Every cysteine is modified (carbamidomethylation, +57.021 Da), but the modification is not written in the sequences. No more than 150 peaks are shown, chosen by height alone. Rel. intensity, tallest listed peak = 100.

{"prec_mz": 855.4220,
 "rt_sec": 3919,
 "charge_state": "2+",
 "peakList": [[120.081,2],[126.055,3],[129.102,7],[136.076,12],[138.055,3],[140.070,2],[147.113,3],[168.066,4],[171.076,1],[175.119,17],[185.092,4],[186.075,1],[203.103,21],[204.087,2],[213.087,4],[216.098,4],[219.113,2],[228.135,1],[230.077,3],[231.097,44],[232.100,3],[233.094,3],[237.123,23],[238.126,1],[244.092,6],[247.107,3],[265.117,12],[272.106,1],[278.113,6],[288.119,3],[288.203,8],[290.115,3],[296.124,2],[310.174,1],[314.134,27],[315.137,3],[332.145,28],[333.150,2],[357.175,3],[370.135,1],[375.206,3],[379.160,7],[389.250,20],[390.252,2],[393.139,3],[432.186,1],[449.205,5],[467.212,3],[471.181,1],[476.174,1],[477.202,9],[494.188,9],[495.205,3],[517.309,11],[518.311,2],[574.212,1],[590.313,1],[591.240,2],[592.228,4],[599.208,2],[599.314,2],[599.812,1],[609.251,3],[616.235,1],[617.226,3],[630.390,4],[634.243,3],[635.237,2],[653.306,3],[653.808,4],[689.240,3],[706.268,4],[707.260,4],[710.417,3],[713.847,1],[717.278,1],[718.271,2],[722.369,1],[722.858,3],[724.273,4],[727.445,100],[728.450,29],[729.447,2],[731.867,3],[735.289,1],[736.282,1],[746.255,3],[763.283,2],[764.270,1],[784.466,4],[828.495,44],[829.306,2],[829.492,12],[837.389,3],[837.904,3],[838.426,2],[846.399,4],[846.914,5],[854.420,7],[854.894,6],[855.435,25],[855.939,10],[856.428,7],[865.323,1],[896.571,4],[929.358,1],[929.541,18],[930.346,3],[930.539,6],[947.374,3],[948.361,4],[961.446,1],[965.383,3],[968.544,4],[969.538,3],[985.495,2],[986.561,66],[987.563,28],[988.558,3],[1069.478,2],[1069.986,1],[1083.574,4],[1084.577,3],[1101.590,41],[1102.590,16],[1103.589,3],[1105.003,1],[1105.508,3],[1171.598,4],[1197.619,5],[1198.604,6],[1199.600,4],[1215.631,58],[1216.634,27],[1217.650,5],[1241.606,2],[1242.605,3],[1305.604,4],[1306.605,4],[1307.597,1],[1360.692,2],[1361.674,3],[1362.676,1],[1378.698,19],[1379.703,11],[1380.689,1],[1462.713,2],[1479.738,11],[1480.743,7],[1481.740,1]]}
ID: TETYNDGTTPLQTIR, probability 0.99
PTMs: none | Molecular formula: C72H116N20O28 | Error: +1.6 ppm | Matched intensity: 78% | Bonds covered: 13 of 14 | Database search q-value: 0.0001
Matched peaks: 175.119 is y(1), 288.203 is y(2), 389.250 is y(3), 517.309 is y(4), 630.390 is y(5), 727.445 is y(6), 828.495 is y(7), 929.541 is y(8), 986.561 is y(9), 1101.590 is y(10), 1215.631 is y(11), 1378.698 is y(12), 1479.738 is y(13), 231.097 is b(2), 332.145 is b(3), 495.205 is b(4), 609.251 is b(5), 724.273 is b(6), 710.417 is y(6)-NH3, 968.544 is y(9)-H2O, 1083.574 is y(10)-H2O, 1197.619 is y(11)-H2O, 1198.604 is y(11)-NH3, 599.314 is y(11)-H2O^2, 1360.692 is y(12)-H2O, 1361.674 is y(12)-NH3, 1462.713 is y(13)-NH3, 731.867 is y(13)-NH3^2, 213.087 is b(2)-H2O, 314.134 is b(3)-H2O, 477.202 is b(4)-H2O, 591.240 is b(5)-H2O, 592.228 is b(5)-NH3, 706.268 is b(6)-H2O, 763.283 is b(7)-H2O, 764.270 is b(7)-NH3, 865.323 is b(8)-NH3, 965.383 is b(9)-H2O, 203.103 is a(2), 467.212 is a(4), 846.914 is precursor-NH3^2, 230.077 is internal ND, 237.123 is internal TY-CO, 247.107 is internal TY-H2O, 265.117 is internal TY, 278.113 is internal YN, 357.175 is internal GTTP, 379.160 is internal TYN, 393.139 is internal YND, 494.188 is internal TYND, 136.076 is imm Y, 232.100 is b(2)+i, 238.126 is internal TY-CO+i, 315.137 is b(3)-H2O+i, 333.150 is b(3)+i, 390.252 is y(3)+i, 518.311 is y(4)+i, 599.812 is y(11)-H2O^2+i, 728.450 is y(6)+i, 729.447 is y(6)+2i, 829.492 is y(7)+i, 930.539 is y(8)+i, 987.563 is y(9)+i, 988.558 is y(9)+2i, 1084.577 is y(10)-H2O+i, 1102.590 is y(10)+i, 1103.589 is y(10)+2i, 1199.600 is y(11)-NH3+i, 1216.634 is y(11)+i, 1362.676 is y(12)-NH3+i, 1379.703 is y(12)+i, 1480.743 is y(13)+i, 1481.740 is y(13)+2i

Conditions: Cleavage enzyme: trypsin.